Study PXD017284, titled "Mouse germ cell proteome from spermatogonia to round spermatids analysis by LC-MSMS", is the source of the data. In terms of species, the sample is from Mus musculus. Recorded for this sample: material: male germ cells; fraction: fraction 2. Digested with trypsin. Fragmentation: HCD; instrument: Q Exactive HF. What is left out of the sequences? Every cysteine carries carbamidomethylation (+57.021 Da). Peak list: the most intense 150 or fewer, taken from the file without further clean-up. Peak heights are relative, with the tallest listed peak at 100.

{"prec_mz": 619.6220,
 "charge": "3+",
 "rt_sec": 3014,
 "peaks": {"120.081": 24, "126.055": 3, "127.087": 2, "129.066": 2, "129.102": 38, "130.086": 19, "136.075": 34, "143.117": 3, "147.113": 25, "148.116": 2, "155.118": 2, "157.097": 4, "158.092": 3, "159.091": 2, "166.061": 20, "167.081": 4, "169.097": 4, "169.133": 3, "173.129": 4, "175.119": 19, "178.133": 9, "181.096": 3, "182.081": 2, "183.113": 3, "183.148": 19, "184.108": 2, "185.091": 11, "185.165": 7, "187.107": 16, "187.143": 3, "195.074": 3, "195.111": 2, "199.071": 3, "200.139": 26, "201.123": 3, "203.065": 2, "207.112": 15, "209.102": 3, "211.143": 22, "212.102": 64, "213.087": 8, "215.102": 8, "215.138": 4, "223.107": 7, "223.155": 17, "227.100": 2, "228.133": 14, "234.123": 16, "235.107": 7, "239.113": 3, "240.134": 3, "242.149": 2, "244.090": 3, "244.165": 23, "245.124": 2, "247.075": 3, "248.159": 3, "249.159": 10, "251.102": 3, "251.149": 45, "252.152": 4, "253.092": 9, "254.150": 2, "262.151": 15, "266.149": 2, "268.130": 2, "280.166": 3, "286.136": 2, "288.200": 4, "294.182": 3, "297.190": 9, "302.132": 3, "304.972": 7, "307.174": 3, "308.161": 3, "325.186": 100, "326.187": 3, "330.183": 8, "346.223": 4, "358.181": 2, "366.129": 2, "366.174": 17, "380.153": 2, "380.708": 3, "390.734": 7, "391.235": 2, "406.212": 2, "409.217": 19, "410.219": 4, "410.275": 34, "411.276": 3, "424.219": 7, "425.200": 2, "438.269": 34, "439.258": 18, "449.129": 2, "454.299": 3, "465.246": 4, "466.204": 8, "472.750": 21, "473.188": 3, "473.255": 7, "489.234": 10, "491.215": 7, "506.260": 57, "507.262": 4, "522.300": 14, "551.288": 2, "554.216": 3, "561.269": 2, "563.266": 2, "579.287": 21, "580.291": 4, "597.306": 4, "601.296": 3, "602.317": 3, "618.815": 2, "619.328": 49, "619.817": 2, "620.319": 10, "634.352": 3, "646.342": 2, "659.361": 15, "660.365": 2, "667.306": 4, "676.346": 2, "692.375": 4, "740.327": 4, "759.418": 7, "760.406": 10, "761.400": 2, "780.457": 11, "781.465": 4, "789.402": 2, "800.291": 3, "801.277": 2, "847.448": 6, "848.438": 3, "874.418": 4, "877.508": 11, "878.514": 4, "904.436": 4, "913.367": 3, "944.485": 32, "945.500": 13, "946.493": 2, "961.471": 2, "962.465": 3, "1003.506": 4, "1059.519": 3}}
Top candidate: LHDVSDMDPSTHIFSR 0.99
Modifications: none
Elemental formula: C79H121N23O27S
Calculated monoisotopic mass: 1855.8523 Da
Intensity explained: 23%
Source protein: TBC1 domain family member 31 (Tbc1d31, Q6NXY1)
Organism: Mus musculus
Precursor neutral mass: 1855.844 Da
Order not fixed by the main ion series: L1-H2, S5-D6
Peaks accounted for:
mz,ion
251.149,b2
944.485,y8
120.081,imm(F)
472.750,y8++
409.217,y3
175.119,y1
366.174,b3
223.155,a2
262.151,y2
659.361,y5
522.300,y4
760.406,y6
330.183,y5++
473.255,y8++ isotope
424.219,y7++
847.448,y7
410.219,y3 isotope
465.246,b4
667.306,b6
252.152,b2 isotope
1059.519,y9
913.367,b8
158.092,y1-NH3
302.132,int. DVS
380.708,y6++
660.365,y5 isotope
449.129,int. SDMD
245.124,y2-NH3